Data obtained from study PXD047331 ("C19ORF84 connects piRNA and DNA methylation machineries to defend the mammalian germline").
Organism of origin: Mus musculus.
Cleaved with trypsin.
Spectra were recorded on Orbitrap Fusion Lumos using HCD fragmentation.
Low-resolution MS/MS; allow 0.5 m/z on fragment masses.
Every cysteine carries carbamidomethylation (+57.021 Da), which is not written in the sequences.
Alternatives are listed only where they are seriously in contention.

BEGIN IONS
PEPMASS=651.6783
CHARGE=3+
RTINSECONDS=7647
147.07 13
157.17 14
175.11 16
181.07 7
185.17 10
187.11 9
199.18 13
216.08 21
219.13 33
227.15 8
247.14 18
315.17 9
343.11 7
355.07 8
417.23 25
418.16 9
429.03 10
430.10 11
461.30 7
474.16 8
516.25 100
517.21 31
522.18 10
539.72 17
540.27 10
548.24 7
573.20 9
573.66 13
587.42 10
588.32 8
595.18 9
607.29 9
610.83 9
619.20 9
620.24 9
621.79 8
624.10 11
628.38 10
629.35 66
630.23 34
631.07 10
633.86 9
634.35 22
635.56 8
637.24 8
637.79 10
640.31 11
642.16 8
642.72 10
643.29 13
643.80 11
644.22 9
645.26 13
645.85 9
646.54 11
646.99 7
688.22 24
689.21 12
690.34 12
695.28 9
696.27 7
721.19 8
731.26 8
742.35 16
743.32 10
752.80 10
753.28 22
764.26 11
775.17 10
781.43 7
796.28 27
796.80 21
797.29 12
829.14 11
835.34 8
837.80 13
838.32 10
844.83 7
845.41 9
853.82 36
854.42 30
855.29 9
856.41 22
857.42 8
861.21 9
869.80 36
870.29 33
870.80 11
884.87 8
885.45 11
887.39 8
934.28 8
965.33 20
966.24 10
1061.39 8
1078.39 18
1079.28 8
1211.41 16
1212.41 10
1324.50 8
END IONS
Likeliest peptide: LAGLDYELAHKPGLGAGDR - 99%
PTMs: none; Formula: C86H137N25O27; Mass error: +0.8 ppm; Backbone bonds with an ion: 8 of 18; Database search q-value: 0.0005; From protein: Signal peptide, CUB and EGF-like domain-containing protein 3 (Scube3, Q66PY1); Position in protein: 600-618; Species: Mus musculus; Precursor neutral mass: 1952.013 Da; Order taken from the database: L1-A2, D5-L8, A9-H10, G13-D18
Ions assigned:
* 175.11 = y1
* 185.17 = b2
* 355.07 = b4
* 539.72 = y11(2+)
* 645.26 = y7
* 742.35 = y8 or y14(2+)
* 856.41 = y16(2+)
* 870.29 = y9
* 884.87 = y17(2+)
* 1078.39 = y11
* 1079.28 = y11 13C
* 1211.41 = b11
* 1212.41 = b11 13C